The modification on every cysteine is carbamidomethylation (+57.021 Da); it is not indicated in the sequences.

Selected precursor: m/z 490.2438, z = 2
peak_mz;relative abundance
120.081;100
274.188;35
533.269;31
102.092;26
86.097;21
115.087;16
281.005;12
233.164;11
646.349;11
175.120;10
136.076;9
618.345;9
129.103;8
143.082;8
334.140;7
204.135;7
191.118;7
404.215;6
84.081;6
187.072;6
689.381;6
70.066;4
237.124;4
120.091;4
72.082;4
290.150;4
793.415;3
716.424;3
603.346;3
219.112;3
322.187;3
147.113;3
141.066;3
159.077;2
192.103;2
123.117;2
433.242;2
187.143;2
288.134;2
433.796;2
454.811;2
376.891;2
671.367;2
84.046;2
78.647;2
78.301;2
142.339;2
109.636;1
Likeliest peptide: ADFIGSDVR (confidence 95%)
PTMs: none; Mass error: -4.1 ppm; Share of listed intensity explained: 55%; Bonds covered: 5 of 8; Source protein: mitochondrial processing peptidase (BJF96_g809, A0A2J8CFV5); Protein positions: 261-269; Taxon: Verticillium dahliae; Observed mass: 978.473 Da; Order not shown by the fragments: A1-D2, G5-D7
Fragment annotation: 72.082 imm V, 86.097 imm L/I, 120.081 imm F, 159.077 a2, 175.120 y1, 187.072 b2, 274.188 y2, 334.140 b3, 533.269 y5, 646.349 y6, 793.415 y7

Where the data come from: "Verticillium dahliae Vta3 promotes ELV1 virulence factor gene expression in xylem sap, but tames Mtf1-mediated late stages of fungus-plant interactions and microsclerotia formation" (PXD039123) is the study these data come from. The analysed material came from Verticillium dahliae JR2. Conditions of this sample: strain: JR2; material: mycelium; medium: potato dextrose medium; time: 5 days growth; extract: GFP-Trap pull-down eluate. Peptides were generated by digestion with trypsin. The instrument was Q Exactive HF. The peak lists were processed by MaxQuant, which moves fragments of known charge to their 1+ m/z.